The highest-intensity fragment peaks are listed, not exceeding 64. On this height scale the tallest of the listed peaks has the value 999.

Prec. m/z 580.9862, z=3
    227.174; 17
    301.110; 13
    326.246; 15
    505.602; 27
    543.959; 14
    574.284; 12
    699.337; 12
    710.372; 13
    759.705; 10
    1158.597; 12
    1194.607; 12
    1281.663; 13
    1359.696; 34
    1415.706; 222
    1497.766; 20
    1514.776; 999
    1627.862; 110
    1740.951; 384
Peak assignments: y12 (1415.706), y13 (1514.776), y14 (1627.862), b2 (227.174), b3 (326.246), parent (1740.951)
Shortlist:
1) IIVGENFIHFHISSK: 55%
Precursor neutral mass: 1739.937 Da

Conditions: The sample comes from Mus musculus. Sample details: material: kidney. Cleavage enzyme: trypsin. Instrument: timsTOF Pro. Where isotope peaks gave a fragment's charge, it was converted to its singly charged m/z.